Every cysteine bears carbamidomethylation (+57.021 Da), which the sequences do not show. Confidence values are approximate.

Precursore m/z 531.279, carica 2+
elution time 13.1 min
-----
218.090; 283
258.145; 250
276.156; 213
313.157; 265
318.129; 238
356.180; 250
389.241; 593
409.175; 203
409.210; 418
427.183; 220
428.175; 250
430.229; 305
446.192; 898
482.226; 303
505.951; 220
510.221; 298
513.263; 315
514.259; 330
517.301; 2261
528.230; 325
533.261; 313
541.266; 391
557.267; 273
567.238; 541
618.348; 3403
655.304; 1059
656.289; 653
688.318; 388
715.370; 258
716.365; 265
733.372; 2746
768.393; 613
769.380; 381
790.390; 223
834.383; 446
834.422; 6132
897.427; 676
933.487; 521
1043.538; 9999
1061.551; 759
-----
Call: QVTDTGAIEK
Est. probability: 99%
Theoretical neutral mass: 1060.5401 Da
Explained intensity: 55%
Taxon: Brucella abortus
Neutral mass: 1060.543 Da
Stretches of unproven order: G6-A7, E9-K10
Peak identities: {"276.156": "y2", "389.241": "y3", "517.301": "y5", "618.348": "y6", "733.372": "y7", "834.422": "y8", "933.487": "y9", "258.145": "y2-H2O", "715.370": "y7-H2O", "427.183": "b4-NH3", "528.230": "b5-NH3", "655.304": "b7-H2O", "656.289": "b7-NH3", "768.393": "b8-H2O", "769.380": "b8-NH3", "897.427": "b9-H2O", "1061.551": "parent", "318.129": "internal-TDT"}

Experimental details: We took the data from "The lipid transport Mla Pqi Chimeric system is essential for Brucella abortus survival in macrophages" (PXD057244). Sample origin: Brucella abortus. Sample details: material: cell lysate; extract: Strep-tag affinity pull-down of MpcA (MagStrep XT beads). Digestion enzyme: trypsin. The instrument used was timsTOF Pro.